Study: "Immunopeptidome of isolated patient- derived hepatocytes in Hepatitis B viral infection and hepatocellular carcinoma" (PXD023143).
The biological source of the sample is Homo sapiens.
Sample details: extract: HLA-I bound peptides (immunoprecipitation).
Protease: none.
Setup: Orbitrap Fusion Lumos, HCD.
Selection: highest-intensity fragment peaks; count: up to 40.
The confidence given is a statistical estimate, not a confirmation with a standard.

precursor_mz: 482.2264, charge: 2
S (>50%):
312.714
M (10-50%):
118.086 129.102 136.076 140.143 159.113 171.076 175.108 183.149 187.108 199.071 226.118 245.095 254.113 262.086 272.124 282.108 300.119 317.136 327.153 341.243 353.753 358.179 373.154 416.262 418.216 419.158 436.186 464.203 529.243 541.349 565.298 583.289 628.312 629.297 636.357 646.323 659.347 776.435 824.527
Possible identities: {"ESTPIM(ox)NGV": "near certain"}
Modifications: oxidation on M6
Molecular formula: C39H66N10O16S
Precursor mass error: +0.4 ppm
Cleavages seen: 4 of 8
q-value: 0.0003
From protein: BAR/IMD domain-containing adapter protein 2 (BAIAP2, Q9UQB8)
Location: 294-302
Measured neutral mass: 962.438 Da
Order not shown by the fragments: E1-T3, P4-I5, M6-N7
Ion assignments: 118.086 -> y1 | 175.108 -> y2 | 199.071 -> b2-H2O | 272.124 -> y3-NH3 | 300.119 -> b3-H2O | 419.158 -> y4-NH3 | 436.186 -> y4 | 629.297 -> y6-NH3 | 646.323 -> y6